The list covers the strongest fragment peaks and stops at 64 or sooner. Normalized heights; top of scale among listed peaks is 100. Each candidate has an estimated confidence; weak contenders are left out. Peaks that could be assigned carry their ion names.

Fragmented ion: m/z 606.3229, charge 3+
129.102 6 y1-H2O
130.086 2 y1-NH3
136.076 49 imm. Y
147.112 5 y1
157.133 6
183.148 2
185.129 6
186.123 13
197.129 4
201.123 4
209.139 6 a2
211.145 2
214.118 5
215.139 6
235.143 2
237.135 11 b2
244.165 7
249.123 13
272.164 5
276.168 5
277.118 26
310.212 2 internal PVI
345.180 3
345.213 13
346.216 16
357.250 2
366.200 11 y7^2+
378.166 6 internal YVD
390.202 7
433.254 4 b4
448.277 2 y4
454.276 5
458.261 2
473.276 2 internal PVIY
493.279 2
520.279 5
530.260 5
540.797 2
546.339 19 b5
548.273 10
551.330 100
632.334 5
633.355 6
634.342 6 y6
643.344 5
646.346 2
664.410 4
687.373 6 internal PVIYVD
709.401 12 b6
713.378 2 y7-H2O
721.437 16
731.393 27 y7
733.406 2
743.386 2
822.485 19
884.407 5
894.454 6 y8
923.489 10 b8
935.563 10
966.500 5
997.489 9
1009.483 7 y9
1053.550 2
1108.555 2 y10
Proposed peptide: HVPVIYVDYPGETSLK, confident
Mods: none
Formula: C85H129N19O25
Theoretical neutral mass: 1815.9407 Da
Precursor error: +3.4 ppm
Backbone bonds with an ion: 10 of 15
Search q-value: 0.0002
Neutral mass: 1815.947 Da
Order taken from the database: H1-V2, P3-V4, G11-E12, T13-L15

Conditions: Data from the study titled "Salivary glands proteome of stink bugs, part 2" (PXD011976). Biological source: Nezara viridula. The peptides come from proteins digested with trypsin. MS used: Q Exactive Plus.